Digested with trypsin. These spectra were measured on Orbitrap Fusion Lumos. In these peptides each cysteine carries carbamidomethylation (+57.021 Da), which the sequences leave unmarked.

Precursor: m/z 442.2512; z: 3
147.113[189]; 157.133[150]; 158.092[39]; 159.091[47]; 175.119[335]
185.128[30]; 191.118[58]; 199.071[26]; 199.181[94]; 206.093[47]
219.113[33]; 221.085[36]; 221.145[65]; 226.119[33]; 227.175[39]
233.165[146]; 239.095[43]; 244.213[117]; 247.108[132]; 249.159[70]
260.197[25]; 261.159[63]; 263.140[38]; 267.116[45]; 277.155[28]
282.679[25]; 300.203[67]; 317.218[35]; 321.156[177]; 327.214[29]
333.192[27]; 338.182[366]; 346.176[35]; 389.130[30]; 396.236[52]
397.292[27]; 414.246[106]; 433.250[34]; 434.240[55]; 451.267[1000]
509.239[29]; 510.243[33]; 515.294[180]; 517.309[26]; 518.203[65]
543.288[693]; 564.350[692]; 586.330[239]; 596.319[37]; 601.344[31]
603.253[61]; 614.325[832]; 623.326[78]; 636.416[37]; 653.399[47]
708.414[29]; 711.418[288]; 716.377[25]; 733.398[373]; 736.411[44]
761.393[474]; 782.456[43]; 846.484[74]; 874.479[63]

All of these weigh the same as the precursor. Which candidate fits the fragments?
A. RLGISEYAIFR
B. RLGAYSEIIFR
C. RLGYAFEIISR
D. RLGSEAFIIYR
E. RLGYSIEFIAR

D, that is, RLGSEAFIIYR. The number of matched b and y ions is 2 for A, 2 for B, 2 for C, 13 for D and 2 for E.

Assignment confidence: 0.99
Assignments:
ion	m/z
y1	175.119
y2	338.182
y3	451.267
y4	564.350
y4(2+)	282.679
y5	711.418
y6	782.456
b3	327.214
b4	414.246
b5	543.288
b6	614.325
b7	761.393
b8	874.479
y1-NH3	158.092
y2-NH3	321.156
y3-NH3	434.240
b4-H2O	396.236
b5-H2O(2+)	263.140
b6-H2O	596.319
a5	515.294
a6	586.330
a7	733.398
a8	846.484
int. AF-CO	191.118
int. II-CO	199.181
int. AF	219.113
int. II	227.175
int. FI-CO	233.165
int. IY-CO	249.159
int. FI	261.159
int. IY	277.155